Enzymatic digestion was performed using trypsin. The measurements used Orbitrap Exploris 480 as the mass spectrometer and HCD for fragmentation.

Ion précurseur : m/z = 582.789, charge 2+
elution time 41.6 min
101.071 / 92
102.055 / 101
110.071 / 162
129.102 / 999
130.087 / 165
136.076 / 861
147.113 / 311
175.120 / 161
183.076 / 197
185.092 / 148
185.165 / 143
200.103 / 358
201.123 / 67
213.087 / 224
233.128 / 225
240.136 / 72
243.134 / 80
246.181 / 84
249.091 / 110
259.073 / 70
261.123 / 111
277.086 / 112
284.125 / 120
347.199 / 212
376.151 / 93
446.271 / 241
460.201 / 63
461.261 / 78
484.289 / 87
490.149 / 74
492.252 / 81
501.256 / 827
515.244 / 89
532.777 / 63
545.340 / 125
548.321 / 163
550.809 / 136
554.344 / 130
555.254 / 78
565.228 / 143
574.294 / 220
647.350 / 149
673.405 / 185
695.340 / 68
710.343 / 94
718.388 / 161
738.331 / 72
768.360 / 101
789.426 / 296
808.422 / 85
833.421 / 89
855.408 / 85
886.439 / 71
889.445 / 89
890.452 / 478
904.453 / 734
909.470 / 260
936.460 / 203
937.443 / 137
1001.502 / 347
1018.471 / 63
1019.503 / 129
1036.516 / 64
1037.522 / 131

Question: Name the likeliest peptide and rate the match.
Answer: YPDAAYHTVK
Est. probability: 99%

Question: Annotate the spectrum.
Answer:
110.07,imm(H)
129.10,y1-18
130.09,y1-17
136.08,imm(Y)
147.11,y1
185.09,int(PD-28)
201.12,int(TV)
213.09,int(PD)
233.13,a2
246.18,y2
261.12,b2
284.13,int(PDA)
376.15,b3
460.20,b8^2
484.29,y4
492.25,y9-18^2
501.26,y9^2
647.35,y5
718.39,y6
789.43,y7
886.44,y8-18
904.45,y8
1001.50,y9
1018.47,b9